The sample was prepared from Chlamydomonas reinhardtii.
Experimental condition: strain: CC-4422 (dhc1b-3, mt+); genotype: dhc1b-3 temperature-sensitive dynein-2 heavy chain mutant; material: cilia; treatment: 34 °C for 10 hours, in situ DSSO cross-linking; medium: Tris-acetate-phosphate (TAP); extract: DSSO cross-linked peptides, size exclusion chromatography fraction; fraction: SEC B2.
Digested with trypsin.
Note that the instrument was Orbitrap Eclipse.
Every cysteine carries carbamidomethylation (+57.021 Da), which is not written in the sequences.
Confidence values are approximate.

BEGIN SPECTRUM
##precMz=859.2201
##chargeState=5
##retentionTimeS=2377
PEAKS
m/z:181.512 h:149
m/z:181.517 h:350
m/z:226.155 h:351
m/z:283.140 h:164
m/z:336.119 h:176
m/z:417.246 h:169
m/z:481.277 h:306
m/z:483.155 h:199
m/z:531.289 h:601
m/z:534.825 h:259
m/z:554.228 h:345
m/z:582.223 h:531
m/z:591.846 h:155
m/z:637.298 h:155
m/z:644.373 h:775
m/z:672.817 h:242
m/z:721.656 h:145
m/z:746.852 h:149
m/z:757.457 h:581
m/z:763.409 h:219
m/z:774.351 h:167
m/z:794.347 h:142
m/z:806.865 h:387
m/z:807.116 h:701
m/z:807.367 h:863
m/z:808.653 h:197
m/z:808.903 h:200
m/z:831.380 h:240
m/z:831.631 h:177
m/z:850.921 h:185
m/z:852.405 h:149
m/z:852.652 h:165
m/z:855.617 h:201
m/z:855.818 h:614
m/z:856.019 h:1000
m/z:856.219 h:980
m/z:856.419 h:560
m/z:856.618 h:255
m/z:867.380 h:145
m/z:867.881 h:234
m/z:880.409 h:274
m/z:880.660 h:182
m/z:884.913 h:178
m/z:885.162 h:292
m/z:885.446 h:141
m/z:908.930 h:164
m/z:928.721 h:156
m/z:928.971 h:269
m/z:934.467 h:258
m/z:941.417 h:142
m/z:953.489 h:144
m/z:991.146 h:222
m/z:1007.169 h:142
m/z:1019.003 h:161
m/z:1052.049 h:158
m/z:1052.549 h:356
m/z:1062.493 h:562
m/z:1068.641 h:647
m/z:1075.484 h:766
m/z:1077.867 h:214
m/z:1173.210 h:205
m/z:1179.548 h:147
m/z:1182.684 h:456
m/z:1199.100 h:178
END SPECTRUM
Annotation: 417.246 y5, 531.289 y6, 644.373 y7, 757.457 y8, 1068.641 y11, 534.825 y11++, 1182.684 y12, 591.846 y12++, 885.446 y25+++, 934.467 y26+++, 1007.169 y28+++, 336.119 b3, 483.155 b4, 582.223 b5, 807.367 b7, 1062.493 b10, 637.298 b12++, 672.817 b13++, 1075.484 b29+++, 554.228 a5, 855.617 precursor-H2O^5, 855.818 precursor-NH3^5, 226.155 int PK, 283.140 int APN, 481.277 int PKPSA, 856.019 precursor-NH3^5 isotope, 856.219 precursor-NH3^5 2nd isotope, 856.419 precursor-NH3^5 3rd isotope
Top hit: YGDM[Oxidation]VPKPSAPNAFFGSSDDRPEYHQTVNPLTLLNAAGAK 90%
Calculated monoisotopic mass: 4291.0644 Da
Bonds covered: 15 of 39
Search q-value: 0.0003
Source protein: Uncharacterized protein (CHLRE_02g084150v5, A0A2K3E0P6)
Residues: 3025-3064
Observed mass: 4291.064 Da
Residues the ladder does not order: Y1-D3, P6-K7, P8-A10, P11-N12, G16-V28, P30-T32, A36-K40